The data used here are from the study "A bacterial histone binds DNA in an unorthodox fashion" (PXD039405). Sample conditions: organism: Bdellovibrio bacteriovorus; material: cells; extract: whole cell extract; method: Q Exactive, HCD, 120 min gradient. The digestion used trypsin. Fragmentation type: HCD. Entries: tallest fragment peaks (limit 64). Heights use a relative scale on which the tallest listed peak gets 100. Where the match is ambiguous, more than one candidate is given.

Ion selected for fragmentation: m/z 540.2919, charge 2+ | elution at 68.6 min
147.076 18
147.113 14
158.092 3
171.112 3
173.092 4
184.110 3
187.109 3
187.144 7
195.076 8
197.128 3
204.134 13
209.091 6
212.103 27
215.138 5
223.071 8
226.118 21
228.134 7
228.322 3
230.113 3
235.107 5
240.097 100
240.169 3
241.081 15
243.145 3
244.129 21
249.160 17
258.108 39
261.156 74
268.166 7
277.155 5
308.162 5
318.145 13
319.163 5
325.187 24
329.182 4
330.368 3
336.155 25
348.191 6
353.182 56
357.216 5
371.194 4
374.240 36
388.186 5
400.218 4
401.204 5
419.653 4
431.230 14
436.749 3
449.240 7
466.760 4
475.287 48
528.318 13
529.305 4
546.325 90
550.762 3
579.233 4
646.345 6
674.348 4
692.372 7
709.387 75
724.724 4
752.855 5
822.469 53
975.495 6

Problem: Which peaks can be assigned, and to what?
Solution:
y1 +K 147.113
y2 +N 261.156
y3 +L 374.240
y4 +T 475.287
y5 +A 546.325
y6 +Y 709.387
y7 +L 822.469
b2 +EQ 258.108
b3 +L 371.194
y2-H2O 243.145
y2-NH3 244.129
y3-NH3 357.216
y5-H2O 528.318
y8-H2O²⁺ 466.760
b2-H2O 240.097
b2-NH3 241.081
b3-H2O 353.182
a2 230.113
internal-AT 173.092
internal-TL-CO 187.144
internal-TL-H2O 197.128
internal-TL 215.138
internal-YA 235.107
internal-LY-CO 249.160
internal-LY 277.155
internal-YAT-H2O 318.145
internal-TLN 329.182
internal-YAT 336.155
internal-LYA 348.191
internal-ATLN 400.218
internal-LYAT 449.240

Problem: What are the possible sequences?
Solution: EQLYATLNK (prob. 99%)
Probably co-isolated: LGGDDGKTEVVDIDGK (3+), giving b2 171.112, y2 204.134, b3 228.134, y3 319.163, y6 646.345, y9 975.495